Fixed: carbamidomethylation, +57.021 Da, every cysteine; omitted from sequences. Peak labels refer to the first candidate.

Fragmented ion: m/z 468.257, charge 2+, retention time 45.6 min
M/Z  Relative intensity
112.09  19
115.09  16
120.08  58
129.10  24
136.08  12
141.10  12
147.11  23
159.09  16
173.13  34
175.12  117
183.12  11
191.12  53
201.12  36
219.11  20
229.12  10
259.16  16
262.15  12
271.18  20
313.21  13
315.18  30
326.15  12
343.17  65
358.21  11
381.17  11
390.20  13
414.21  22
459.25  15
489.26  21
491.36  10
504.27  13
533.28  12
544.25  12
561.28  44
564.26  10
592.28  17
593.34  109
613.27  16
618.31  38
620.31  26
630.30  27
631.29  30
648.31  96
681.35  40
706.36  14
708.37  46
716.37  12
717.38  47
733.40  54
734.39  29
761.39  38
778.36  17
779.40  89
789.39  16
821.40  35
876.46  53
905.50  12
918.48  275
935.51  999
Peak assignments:
- immonium R-NH3, 112.09
- immonium F, 120.08
- y1, 175.12
- y2-NH3, 271.18
- a3, 315.18
- b3-NH3, 326.15
- b3, 343.17
- y3-NH3, 358.21
- b4, 414.21
- prec-H2O²⁺, 459.25
- a5, 533.28
- b5-NH3, 544.25
- b5, 561.28
- y5, 593.34
- a6, 620.31
- b6-H2O, 630.30
- b6-NH3, 631.29
- b6, 648.31
- y6, 708.37
- a7, 733.40
- b7, 761.39
- y7, 779.40
- prec, 935.51
Peptide call: RADAFSLR
Confidence in the match: very strong, 99%
Formula: C40H66N14O12; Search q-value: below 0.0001; Measured neutral mass: 934.499 Da; Order not fixed by the main ion series: none

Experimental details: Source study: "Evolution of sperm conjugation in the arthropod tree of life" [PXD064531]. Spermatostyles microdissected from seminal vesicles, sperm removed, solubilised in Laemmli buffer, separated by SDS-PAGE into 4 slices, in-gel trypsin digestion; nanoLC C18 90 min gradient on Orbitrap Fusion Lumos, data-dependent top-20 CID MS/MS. The sample: organism: Cuerna striata; material: spermatostyles (pooled from several males); extract: SDS-PAGE gel slice, in-gel tryptic digest; fraction: gel slice 4. Digestion: trypsin. Instrument for these spectra: Orbitrap Fusion Lumos.